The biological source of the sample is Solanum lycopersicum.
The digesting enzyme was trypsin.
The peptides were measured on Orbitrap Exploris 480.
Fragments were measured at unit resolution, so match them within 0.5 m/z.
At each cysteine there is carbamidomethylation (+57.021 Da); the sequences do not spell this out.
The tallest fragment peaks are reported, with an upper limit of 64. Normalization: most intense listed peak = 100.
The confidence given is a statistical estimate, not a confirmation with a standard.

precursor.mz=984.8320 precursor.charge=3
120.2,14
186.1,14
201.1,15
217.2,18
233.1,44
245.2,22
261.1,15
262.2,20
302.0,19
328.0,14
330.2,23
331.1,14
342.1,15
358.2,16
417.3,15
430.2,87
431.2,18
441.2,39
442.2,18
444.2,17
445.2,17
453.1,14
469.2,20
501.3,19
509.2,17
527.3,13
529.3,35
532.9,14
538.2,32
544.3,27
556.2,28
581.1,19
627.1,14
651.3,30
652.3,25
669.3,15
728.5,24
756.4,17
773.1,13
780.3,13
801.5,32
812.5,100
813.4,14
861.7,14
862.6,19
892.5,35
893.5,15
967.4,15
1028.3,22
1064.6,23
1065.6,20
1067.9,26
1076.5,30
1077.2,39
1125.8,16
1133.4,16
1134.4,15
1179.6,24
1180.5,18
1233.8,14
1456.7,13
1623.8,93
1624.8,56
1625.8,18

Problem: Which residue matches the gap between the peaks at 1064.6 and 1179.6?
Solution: It works out to 115.0, which fits aspartate (D) (residue mass 115.0).

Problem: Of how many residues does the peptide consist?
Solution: The peptide has 26 residues.

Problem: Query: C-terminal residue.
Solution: R (arginine).

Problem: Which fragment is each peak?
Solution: 262.2 [y2 +SR]; 538.2 [y4 +FE]; 651.3 [y5 +L]; 892.5 [y7 +LK]; 1064.6 [y9 +GD]; 532.9 [y9²⁺]; 1179.6 [y10 +D]; 728.5 [y12²⁺ +FE]; 1623.8 [y14 +PA]; 812.5 [y14²⁺]; 1028.3 [y18²⁺]; 1076.5 [y19²⁺ +P]; 1133.4 [y20²⁺ +N]; 756.4 [y20³⁺]; 1233.8 [y22²⁺ +SL]; 801.5 [b7]; 245.2 [y2-NH3]; 469.2 [b4-H2O]; 556.2 [b5-H2O]; 669.3 [b6-H2O]; 120.2 [Imm-F]; 893.5 [y7 iso1]; 1065.6 [y9 iso1]; 1180.5 [y10 iso1]; 1624.8 [y14 iso1]

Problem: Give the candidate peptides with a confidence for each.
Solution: EPFISLNPFGQVPAFEDGDLKLFESR
Confidence in the match: 0.99
Runners-up: n/a

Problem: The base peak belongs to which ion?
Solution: At m/z 812.5 the ion is y14²⁺, which denotes the last 14 residues (PAFEDGDLKLFESR), charge 2+.

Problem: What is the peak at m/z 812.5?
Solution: m/z 812.5 is assigned as y14²⁺, that is, the last 14 residues (PAFEDGDLKLFESR), charge 2+.

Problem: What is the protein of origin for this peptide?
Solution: glutathione transferase (A0A3Q7GRY0), residues 43 to 68.